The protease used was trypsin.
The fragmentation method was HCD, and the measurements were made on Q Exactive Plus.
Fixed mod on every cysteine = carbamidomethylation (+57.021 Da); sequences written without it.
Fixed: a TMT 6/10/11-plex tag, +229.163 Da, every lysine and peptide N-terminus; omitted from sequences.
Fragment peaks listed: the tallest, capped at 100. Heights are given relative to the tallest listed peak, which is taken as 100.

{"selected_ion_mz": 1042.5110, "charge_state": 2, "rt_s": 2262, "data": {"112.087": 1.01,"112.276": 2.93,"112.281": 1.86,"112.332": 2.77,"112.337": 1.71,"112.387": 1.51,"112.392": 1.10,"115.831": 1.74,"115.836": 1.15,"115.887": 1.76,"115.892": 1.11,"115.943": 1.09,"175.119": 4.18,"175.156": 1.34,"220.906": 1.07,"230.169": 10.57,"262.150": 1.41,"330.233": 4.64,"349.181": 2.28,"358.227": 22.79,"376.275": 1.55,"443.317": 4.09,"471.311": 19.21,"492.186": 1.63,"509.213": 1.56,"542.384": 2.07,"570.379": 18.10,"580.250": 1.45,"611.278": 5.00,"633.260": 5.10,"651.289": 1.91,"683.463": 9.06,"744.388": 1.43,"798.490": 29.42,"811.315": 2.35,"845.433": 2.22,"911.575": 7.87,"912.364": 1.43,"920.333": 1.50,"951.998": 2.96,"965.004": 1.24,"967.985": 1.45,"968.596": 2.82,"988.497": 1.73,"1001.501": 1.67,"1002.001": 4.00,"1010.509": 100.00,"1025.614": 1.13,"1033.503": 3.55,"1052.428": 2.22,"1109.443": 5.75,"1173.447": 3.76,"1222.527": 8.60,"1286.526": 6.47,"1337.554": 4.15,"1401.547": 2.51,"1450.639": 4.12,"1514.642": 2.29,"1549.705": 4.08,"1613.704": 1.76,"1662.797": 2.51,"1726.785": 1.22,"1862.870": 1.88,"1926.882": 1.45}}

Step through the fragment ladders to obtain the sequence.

The precursor has m/z 1042.5110 and charge 2+, which gives a neutral mass of 2083.007 Da.

y ions in order from the C-terminus, measured from water plus a proton (19.018):
y1 175.119: +156.101 = R
y2 262.150: +87.031 = S
y3 349.181: +87.031 = S
y4 509.213: +160.032 = C(+57.02)
y5 580.250: +71.037 = A
y6 651.289: +71.039 = A
y7 811.315: +160.026 = C(+57.02)
y8 912.364: +101.049 = T
y? 1173.447: +261.083 = a gap consistent with C(+57.02) + T, or M(+15.99) + N
y? 1286.526: +113.079 = L/I
y? 1401.547: +115.021 = D
y? 1514.642: +113.095 = L/I
y? 1613.704: +99.062 = V
y? 1726.785: +113.081 = L/I
MH+ minus the last y ion: 357.23 = Q with the terminal +229.16

Series: b; read from: N-terminus; start: a proton (1.007):
b1 358.227: +357.220 = Q with the terminal +229.16
b2 471.311: +113.084 = L/I
b3 570.379: +99.068 = V
b4 683.463: +113.084 = L/I
b5 798.490: +115.027 = D
b6 911.575: +113.085 = L/I
b7 968.596: +57.021 = G
b8 1025.614: +57.018 = G

From b 1025.614, y 912.364 and the neutral mass: 147.04 = M(+15.99)

Peptide matched to the spectrum: QIVLDIGGM[Oxidation]TCAACSSR, computed mass 2083.006 Da. These steps cannot tell L from I.

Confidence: 0.99
Matched peaks: 112.087 R-NH3 immonium; 175.119 y1; 230.169 whole tag; 262.150 y2; 330.233 a1; 349.181 y3; 358.227 b1; 443.317 a2; 471.311 b2; 492.186 y4-NH3; 509.213 y4; 542.384 a3; 570.379 b3; 580.250 y5; 651.289 y6; 683.463 b4; 798.490 b5; 811.315 y7; 911.575 b6; 912.364 y8; 968.596 b7; 1010.509 precursor-CH4SO(2+); 1025.614 b8; 1033.503 precursor-H2O(2+); 1052.428 y10-CH4SO; 1109.443 y11-CH4SO; 1173.447 y11; 1222.527 y12-CH4SO; 1286.526 y12; 1337.554 y13-CH4SO; 1401.547 y13; 1450.639 y14-CH4SO; 1514.642 y14; 1549.705 y15-CH4SO; 1613.704 y15; 1662.797 y16-CH4SO; 1726.785 y16